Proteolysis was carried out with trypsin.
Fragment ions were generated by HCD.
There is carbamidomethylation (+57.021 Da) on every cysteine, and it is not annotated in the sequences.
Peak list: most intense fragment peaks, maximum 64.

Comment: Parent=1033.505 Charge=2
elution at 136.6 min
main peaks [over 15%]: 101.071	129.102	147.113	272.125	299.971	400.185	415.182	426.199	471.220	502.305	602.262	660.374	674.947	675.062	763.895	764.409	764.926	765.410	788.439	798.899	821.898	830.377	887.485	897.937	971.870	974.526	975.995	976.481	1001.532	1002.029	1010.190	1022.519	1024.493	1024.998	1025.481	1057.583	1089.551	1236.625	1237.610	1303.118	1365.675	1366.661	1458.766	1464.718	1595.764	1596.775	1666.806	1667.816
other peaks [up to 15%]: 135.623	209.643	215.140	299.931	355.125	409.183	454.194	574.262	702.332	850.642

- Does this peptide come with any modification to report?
  Yes, it is modified: deamidation on N1.

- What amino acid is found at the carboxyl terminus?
  Residue: lysine (K).

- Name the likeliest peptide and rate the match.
  - N(deam)GVQAMVEFDSVQSAQRAK, probability 99%

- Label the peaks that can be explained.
  101.071 imm Q | 129.102 y1-H2O | 147.113 y1 | 272.125 b3 | 400.185 b4 | 454.194 b5-NH3 | 471.220 b5 | 502.305 y4 | 574.262 a6 | 602.262 b6 | 660.374 y6 | 788.439 y7 | 830.377 b8 | 897.937 y16²⁺ | 974.526 y9 | 975.995 y18²⁺ | 1024.493 p-H2O²⁺ | 1024.998 p-NH3²⁺ | 1089.551 y10 | 1236.625 y11 | 1365.675 y12 | 1464.718 y13 | 1595.764 y14 | 1596.775 y14 M+1 | 1666.806 y15 | 1667.816 y15 M+1

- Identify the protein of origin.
  Heterogeneous nuclear ribonucleoprotein L (HNRNPL, P14866), residues 230 to 248.

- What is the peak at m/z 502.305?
  Ion: y4. m/z: 502.305. Corresponds to the last 4 residues (QRAK), charge 1+.

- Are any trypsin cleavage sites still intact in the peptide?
  Missed after R17; count 1.